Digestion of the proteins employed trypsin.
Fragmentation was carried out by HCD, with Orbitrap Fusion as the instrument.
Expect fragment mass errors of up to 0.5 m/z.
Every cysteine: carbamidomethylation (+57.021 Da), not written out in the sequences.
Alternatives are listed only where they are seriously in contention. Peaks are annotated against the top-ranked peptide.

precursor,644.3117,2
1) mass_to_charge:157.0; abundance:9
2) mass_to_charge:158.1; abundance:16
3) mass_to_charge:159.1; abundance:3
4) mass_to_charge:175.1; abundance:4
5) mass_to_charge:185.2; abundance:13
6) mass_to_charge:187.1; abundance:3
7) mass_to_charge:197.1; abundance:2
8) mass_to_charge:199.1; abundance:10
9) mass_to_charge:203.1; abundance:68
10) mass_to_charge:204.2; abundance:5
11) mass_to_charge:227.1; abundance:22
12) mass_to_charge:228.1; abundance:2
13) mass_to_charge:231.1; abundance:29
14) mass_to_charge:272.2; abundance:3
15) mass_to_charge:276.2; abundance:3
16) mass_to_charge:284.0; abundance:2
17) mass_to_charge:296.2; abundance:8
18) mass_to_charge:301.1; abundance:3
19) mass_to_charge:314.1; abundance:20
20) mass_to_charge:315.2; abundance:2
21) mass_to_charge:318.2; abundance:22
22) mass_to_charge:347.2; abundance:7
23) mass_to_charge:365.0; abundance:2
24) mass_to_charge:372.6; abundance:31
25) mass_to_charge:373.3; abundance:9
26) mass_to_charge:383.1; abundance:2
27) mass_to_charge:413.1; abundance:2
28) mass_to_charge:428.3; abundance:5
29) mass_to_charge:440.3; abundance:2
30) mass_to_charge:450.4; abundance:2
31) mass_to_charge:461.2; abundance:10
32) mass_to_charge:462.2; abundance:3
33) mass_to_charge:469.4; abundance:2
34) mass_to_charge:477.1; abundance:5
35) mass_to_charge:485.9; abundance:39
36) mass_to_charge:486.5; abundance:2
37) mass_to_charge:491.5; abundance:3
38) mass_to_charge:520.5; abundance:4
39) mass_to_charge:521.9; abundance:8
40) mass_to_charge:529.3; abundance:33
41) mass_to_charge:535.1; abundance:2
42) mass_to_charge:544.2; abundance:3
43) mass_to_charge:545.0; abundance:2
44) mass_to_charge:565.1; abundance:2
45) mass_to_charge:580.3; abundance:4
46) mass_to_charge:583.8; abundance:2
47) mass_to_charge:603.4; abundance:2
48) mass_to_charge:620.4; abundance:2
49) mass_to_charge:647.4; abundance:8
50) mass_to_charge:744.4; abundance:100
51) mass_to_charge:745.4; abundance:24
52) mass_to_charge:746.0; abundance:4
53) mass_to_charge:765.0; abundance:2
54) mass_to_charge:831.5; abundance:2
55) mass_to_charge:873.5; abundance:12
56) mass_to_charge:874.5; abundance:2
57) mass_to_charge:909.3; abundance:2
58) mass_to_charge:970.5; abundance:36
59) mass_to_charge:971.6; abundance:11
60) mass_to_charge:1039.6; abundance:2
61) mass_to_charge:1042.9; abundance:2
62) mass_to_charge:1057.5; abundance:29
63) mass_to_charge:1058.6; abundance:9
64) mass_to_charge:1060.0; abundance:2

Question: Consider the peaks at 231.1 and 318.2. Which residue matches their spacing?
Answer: Measured gap 87.1 versus residue mass 87.0: a match to serine (S).

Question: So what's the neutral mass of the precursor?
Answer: Neutral mass: 1286.609 Da; formula: (m/z − 1.00728) × 2.

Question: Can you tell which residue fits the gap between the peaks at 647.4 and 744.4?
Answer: Gap 97.0: proline (P), residue mass 97.1.

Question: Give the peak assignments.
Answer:
175.1,y1+ +R
276.2,y2+ +T
347.2,y3+ +A
461.2,y4+ +N
647.4,y5+ +W
744.4,y6+ +P
372.6,y6++
873.5,y7+ +E
970.5,y8+ +P
485.9,y8++
1057.5,y9+ +S
529.3,y9++
231.1,b2+ +MV
318.2,b3+ +S
544.2,b5+ +PE
158.1,y1-NH3+
1039.6,y9-H2O+
203.1,a2+
462.2,y4+ 13C
745.4,y6+ 13C
874.5,y7+ 13C
971.6,y8+ 13C
1058.6,y9+ 13C

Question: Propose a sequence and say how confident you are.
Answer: MVSPEPWNATR
Est. probability: 99%
Could also be: none